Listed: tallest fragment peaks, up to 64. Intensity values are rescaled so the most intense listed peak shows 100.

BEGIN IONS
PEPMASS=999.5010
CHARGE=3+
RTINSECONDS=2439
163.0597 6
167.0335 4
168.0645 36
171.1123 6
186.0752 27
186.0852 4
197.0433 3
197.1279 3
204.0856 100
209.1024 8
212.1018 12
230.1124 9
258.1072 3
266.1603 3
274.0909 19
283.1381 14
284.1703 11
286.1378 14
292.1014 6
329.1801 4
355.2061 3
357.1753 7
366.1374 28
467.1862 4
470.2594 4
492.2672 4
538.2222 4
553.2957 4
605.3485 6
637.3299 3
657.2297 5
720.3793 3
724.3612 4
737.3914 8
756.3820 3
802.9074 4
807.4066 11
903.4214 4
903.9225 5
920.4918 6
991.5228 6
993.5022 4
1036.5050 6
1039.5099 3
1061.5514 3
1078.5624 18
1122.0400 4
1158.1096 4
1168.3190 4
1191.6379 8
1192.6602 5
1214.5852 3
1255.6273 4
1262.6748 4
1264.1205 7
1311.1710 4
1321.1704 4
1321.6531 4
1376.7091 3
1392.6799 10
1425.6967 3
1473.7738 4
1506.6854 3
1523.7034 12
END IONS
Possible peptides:
- VADALTNAVAHVDDMPNALSALSDLHAHK - high, 99%
Formula: C128H206N38O43S | Calculated mass: 2995.4822 Da | Error: -0.3 ppm | Cleavages seen: 20 of 28 | Observed mass: 2995.481 Da | Stretches of unproven order: V1-A2, T6-A8, V9-D14
Annotation: 171.11 b2; 258.11 int ADA; 266.16 y2-H2O; 283.14 int PNA; 284.17 y2; 286.14 b3; 329.18 a4; 355.21 y3; 357.18 b4; 467.19 int HVDD; 470.26 b5; 492.27 y4; 553.30 b6-H2O; 605.35 y5; 720.38 y6; 737.39 y14++; 756.38 b8; 802.91 y15++; 807.41 y7; 903.42 b18++; 903.92 b18++ 13C; 920.49 y8; 991.52 y9; 993.50 prec-H2O+++; 1061.55 y10-NH3; 1078.56 y10; 1191.64 y11; 1255.63 y24-NH3++; 1262.67 y12; 1264.12 y24++; 1321.65 b26++; 1376.71 y13; 1392.68 b14; 1425.70 b28++; 1473.77 y14; 1506.69 b15-NH3; 1523.70 b15

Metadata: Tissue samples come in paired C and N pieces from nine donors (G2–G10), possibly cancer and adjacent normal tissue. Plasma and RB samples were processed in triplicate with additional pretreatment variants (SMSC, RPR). Digestion of the proteins employed trypsin. Ion dissociation was performed by HCD.